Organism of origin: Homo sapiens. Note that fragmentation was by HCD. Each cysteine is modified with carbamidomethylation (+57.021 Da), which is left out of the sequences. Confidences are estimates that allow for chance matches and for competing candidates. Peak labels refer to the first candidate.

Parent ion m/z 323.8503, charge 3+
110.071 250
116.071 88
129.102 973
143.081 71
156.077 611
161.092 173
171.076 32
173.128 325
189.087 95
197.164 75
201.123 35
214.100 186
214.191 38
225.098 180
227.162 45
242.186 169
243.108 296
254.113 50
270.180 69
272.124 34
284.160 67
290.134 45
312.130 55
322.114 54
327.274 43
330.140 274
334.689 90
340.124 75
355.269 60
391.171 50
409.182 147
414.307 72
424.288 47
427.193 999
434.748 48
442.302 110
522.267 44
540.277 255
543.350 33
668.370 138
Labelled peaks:
ion	m/z
y1	156.077
y2	243.108
y3	330.140
y4	427.193
y4 2+	214.100
y5	540.277
y6	668.370
y6 2+	334.689
y8 2+	434.748
b2	189.087
b5	543.350
y2-H2O	225.098
y3-H2O	312.130
y4-H2O	409.182
y5-H2O	522.267
b2-H2O	171.076
b3-H2O	284.160
a2	161.092
SI-CO internal	173.128
SI internal	201.123
IK-CO internal	214.191
IK internal	242.186
PSS-H2O internal	254.113
PSS internal	272.124
IKI internal	355.269
SIKI internal	442.302
imm(H)	110.071
ID: TSIKIPSSH
Estimated probability: 99%
Modifications: none
Formula: C42H72N12O14
Precursor error: -0.0 ppm
Intensity explained: 74%
Source protein: Tumor necrosis factor ligand superfamily member 11 (TNFSF11, O14788)
Position in protein: 245-253
Precursor neutral mass: 968.529 Da